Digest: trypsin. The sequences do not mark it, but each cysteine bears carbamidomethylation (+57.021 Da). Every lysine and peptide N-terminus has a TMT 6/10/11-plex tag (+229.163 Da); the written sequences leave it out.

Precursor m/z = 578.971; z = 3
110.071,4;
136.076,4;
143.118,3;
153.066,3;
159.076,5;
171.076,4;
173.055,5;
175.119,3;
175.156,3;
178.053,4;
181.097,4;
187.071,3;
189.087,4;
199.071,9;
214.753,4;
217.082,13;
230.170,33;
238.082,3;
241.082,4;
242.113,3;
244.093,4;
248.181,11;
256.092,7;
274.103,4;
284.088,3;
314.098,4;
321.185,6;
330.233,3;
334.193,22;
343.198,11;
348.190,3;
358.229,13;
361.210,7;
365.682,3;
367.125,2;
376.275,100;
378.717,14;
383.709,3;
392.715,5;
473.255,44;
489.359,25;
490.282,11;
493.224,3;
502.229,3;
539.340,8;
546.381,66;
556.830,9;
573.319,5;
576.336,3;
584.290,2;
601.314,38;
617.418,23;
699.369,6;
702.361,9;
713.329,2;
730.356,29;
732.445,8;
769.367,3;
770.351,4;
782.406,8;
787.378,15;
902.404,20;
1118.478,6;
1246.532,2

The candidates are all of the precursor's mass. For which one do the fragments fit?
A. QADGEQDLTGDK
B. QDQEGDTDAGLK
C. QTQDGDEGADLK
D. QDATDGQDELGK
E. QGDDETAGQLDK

B (QDQEGDTDAGLK).

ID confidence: 99%
Fragment annotation: 376.275 is y1, 546.381 is y3, 473.255 is b2, 601.314 is b3, 230.170 is intact tag, 730.356 is b4, 489.359 is y2, 617.418 is y4, 902.404 is b6, 787.378 is b5, 217.082 is internal DT, 358.229 is b1, 702.361 is a4, 199.071 is internal DT-H2O, 732.445 is y5, 256.092 is internal GDT-H2O, 1118.478 is b8, 573.319 is a3, 159.076 is internal EG-CO, 173.055 is internal GD, 274.103 is internal GDT, 189.087 is internal DT-CO, 244.093 is internal DQ, 770.351 is b5-NH3, 187.071 is internal EG, 330.233 is a1, 769.367 is b5-H2O, 584.290 is b3-NH3, 1246.532 is b10, 713.329 is b4-NH3